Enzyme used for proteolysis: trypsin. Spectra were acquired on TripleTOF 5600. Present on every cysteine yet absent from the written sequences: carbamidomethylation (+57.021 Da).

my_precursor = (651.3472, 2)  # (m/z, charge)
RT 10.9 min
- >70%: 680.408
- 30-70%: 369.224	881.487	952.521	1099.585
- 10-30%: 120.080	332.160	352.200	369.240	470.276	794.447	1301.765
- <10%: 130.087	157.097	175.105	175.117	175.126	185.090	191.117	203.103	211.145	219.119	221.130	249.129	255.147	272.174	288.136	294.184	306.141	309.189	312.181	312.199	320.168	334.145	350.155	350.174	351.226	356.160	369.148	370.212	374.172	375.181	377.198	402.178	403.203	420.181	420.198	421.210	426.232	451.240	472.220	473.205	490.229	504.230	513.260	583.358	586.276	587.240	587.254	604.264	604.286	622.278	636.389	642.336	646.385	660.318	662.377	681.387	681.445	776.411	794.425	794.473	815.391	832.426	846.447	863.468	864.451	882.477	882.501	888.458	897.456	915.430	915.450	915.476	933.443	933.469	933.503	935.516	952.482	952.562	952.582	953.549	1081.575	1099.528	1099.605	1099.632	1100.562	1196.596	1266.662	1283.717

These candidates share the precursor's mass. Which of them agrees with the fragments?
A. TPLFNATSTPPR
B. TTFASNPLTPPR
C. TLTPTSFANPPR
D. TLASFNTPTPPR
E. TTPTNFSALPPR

B, peptide TTFASNPLTPPR. Matched b and y ions by option: 6 for A, 16 for B, 4 for C, 6 for D and 7 for E.

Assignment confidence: 0.99
Fragment annotation:
680.408  y6
369.224  y3
881.487  y8
1099.585  y10
952.521  y9
332.160  b3-H2O
794.447  y7
470.276  y4
352.200  y3-NH3
120.080  F immonium
203.103  b2
604.264  b6-H2O
350.174  b3
583.358  y5
421.210  b4
915.450  b9-H2O
185.090  b2-H2O
933.469  b9
175.105  a2
622.278  b6
490.229  b5-H2O
175.117  y1
272.174  y2
255.147  y2-NH3
1081.575  y10-H2O
832.426  b8
642.336  precursor-H2O 2+
426.232  internal-NPLT
864.451  y8-NH3
815.391  b8-NH3
403.203  b4-H2O
211.145  internal-PL
863.468  y8-H2O